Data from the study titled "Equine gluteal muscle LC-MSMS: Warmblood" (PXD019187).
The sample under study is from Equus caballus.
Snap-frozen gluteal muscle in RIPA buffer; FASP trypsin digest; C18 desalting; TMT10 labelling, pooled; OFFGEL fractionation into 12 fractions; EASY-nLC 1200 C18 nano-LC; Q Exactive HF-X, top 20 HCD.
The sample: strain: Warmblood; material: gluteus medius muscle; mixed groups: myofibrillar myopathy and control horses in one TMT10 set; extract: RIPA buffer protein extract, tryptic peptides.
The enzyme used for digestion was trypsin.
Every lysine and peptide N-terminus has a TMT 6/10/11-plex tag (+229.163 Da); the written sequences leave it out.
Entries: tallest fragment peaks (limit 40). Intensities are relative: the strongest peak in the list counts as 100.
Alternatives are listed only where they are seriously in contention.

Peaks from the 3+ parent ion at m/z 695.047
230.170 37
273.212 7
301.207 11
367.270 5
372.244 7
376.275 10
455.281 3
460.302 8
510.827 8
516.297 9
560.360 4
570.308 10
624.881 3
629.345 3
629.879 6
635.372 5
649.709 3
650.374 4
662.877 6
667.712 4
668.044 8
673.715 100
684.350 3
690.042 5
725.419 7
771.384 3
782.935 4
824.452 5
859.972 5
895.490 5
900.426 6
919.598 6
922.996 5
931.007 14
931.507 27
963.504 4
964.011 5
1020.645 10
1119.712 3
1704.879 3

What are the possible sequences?
AAM(ox)DNSEVTGEKK (confident)

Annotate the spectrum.
230.17 is cleaved tag, 273.21 is a1, 301.21 is b1, 367.27 is y2²⁺, 372.24 is b2, 376.28 is y1, 455.28 is b3-CH4SO, 460.30 is y4²⁺, 510.83 is y5²⁺, 560.36 is y6²⁺, 570.31 is b4-CH4SO, 624.88 is y7²⁺, 673.72 is parent-CH4SO³⁺, 684.35 is b5-CH4SO, 725.42 is y9²⁺, 771.38 is b6-CH4SO, 782.94 is y10²⁺, 900.43 is b7-CH4SO, 919.60 is y4, 1020.65 is y5, 1119.71 is y6

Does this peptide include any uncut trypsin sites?
n = 1; after K12.

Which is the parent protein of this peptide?
MICOS complex subunit MIC60 (IMMT, F6R6Y0), residues 256 to 268 (other genes whose proteins hold it: 1).